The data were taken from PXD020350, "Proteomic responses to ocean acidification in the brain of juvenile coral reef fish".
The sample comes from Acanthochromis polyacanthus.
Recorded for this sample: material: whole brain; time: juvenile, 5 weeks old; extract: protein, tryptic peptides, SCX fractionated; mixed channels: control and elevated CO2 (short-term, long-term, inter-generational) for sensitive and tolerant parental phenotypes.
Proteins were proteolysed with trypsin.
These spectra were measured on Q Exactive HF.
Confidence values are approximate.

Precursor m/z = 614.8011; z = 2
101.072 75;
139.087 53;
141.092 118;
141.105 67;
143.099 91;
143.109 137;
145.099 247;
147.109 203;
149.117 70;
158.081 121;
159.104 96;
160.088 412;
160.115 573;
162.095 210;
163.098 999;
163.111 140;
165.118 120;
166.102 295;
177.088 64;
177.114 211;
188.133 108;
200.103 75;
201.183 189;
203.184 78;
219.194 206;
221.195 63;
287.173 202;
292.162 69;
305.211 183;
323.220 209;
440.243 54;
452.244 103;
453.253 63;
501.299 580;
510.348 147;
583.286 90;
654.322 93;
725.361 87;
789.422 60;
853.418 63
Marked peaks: [(177.088, "y2 +SA"), (452.244, "b1 +[+304.2054]-M[+15.9949]"), (583.286, "b2 +M"), (654.322, "b3 +A"), (725.361, "b4 +A"), (853.418, "b5 +Q"), (789.422, "b5-CH4SO"), (101.072, "imm. Q"), (305.211, "cleaved tag")]
Peptide: [+304.2054]-M[+15.9949]MAAQAQSA, fairly high
Mods: an iTRAQ 8-plex tag on the N-terminus and oxidation on M1
Molecular formula: C42[13C]7H85N14[15N]O17S2
Calculated mass: 1227.5894 Da
Backbone bonds with an ion: 6 of 8
Protein match: NADH dehydrogenase [ubiquinone] 1 beta subcomplex subunit 10 (A0A3Q1FQX8)
Organism: Acanthochromis polyacanthus
Observed mass: 1227.588 Da